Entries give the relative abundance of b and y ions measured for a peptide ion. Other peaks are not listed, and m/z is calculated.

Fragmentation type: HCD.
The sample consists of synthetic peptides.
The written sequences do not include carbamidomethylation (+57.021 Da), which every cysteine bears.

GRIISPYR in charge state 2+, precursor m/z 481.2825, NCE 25
BEGIN PEAKS
175.119		80 "y1"
214.130		40 "b2"
312.695		15 "b6(2+)"
327.214		4 "b3"
374.721		5 "y6(2+)"
435.235		20 "y3"
440.298		19 "b4"
452.772		5 "y7(2+)"
522.267		50 "y4"
527.330		47 "b5"
635.351		48 "y5"
748.435		81 "y6"
787.446		100 "b7"
END PEAKS

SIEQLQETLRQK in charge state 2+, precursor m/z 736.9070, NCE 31
BEGIN PEAKS
147.113		10 "y1"
201.123		64 "b2"
275.171		10 "y2"
330.166		29 "b3"
431.272		28 "y3"
451.756		3 "y7(2+)"
458.225		39 "b4"
508.298		12 "y8(2+)"
544.357		19 "y4"
571.309		21 "b5"
572.328		33 "y9(2+)"
599.825		3 "b10(2+)"
636.849		83 "y10(2+)"
645.404		43 "y5"
663.854		1 "b11(2+)"
693.391		7 "y11(2+)"
699.367		5 "b6"
774.447		62 "y6"
828.410		3 "b7"
902.505		100 "y7"
929.457		1 "b8"
1015.589		61 "y8"
1042.542		1 "b9"
1143.648		30 "y9"
1198.643		12 "b10"
1272.691		33 "y10"
1326.701		5 "b11"
END PEAKS

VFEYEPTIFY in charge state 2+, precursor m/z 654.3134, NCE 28
BEGIN PEAKS
182.081		65 "y1"
247.144		13 "b2"
329.150		100 "y2"
376.187		12 "b3"
442.234		3 "y3"
539.250		8 "b4"
640.334		28 "y5"
668.293		32 "b5"
769.377		2 "y6"
866.393		19 "b7"
979.477		39 "b8"
1126.546		7 "b9"
END PEAKS

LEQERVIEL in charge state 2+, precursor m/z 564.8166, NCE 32
BEGIN PEAKS
132.102		23 "y1"
243.134		100 "b2"
261.145		7 "y2"
328.672		9 "b5(2+)"
371.193		3 "b3"
374.229		2 "y3"
378.206		12 "b6(2+)"
434.748		7 "b7(2+)"
629.398		8 "y5"
656.336		24 "b5"
755.405		73 "b6"
758.441		20 "y6"
868.489		59 "b7"
886.499		93 "y7"
997.531		41 "b8"
1015.542		35 "y8"
END PEAKS

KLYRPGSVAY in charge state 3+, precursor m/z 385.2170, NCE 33
BEGIN PEAKS
182.081		100 "y1"
242.186		2 "b2"
253.118		6 "y2"
358.216		5 "b6(2+)"
401.732		21 "b7(2+)"
451.266		11 "b8(2+)"
486.785		3 "b9(2+)"
561.351		7 "b4"
802.457		27 "b7"
901.525		16 "b8"
END PEAKS

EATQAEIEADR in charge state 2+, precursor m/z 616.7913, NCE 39
BEGIN PEAKS
175.119		74 "y1"
201.087		34 "b2"
290.146		8 "y2"
302.135		3 "b3"
361.183		43 "y3"
402.198		1 "y7(2+)"
430.193		5 "b4"
490.226		44 "y4"
501.230		2 "b5"
603.310		63 "y5"
630.273		1 "b6"
732.352		59 "y6"
803.389		100 "y7"
931.448		19 "y8"
1032.496		13 "y9"
1103.533		1 "y10"
END PEAKS

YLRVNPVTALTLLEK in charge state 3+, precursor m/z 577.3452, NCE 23
BEGIN PEAKS
147.113		1 "y1"
276.155		2 "y2"
277.155		1 "b2"
323.687		7 "b5(2+)"
372.214		67 "b6(2+)"
389.239		2 "y3"
394.250		1 "y7(2+)"
421.748		24 "b7(2+)"
433.256		1 "b3"
444.774		7 "y8(2+)"
472.272		18 "b8(2+)"
502.324		3 "y4"
507.790		5 "b9(2+)"
532.324		1 "b4"
542.834		3 "y10(2+)"
564.332		3 "b10(2+)"
603.371		15 "y5"
614.856		2 "b11(2+)"
646.367		34 "b5"
649.390		1 "y12(2+)"
716.455		15 "y6"
727.440		2 "y13(2+)"
727.940		1 "b13(2+)"
743.420		1 "b6"
787.492		17 "y7"
842.488		9 "b7"
888.540		100 "y8"
943.536		2 "b8"
987.608		1 "y9"
1014.573		3 "b9"
END PEAKS

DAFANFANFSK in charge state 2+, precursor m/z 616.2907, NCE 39
BEGIN PEAKS
147.113		42 "y1"
187.071		100 "b2"
234.145		96 "y2"
334.140		87 "b3"
381.213		94 "y3"
405.177		14 "b4"
495.256		92 "y4"
519.220		4 "b5"
523.259		2 "y9(2+)"
566.293		100 "y5"
666.288		7 "b6"
713.362		57 "y6"
827.405		65 "y7"
898.442		63 "y8"
1045.510		9 "y9"
END PEAKS

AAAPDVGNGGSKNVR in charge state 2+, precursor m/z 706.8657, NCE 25
BEGIN PEAKS
143.081		5 "b2"
175.119		2 "y1"
214.119		6 "b3"
388.230		2 "y3"
426.198		2 "b5"
494.270		11 "y10(2+)"
516.325		1 "y4"
525.267		5 "b6"
582.288		1 "b7"
600.310		100 "y12(2+)"
603.357		1 "y5"
635.829		35 "y13(2+)"
671.347		3 "y14(2+)"
717.400		3 "y7"
831.443		3 "y8"
888.465		20 "y9"
987.533		4 "y10"
1102.560		3 "y11"
1199.613		13 "y12"
1238.612		1 "b14"
END PEAKS

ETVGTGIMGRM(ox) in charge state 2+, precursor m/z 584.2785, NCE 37
BEGIN PEAKS
166.053		23 "y1"
231.098		48 "b2"
312.154		32 "y5(2+)"
322.154		3 "y2"
330.166		2 "b3"
379.176		55 "y3"
387.187		2 "b4"
391.188		2 "y7(2+)"
510.216		100 "y4"
623.300		26 "y5"
680.322		85 "y6"
781.370		30 "y7"
838.391		80 "y8"
937.459		18 "y9"
1002.504		2 "b10"
END PEAKS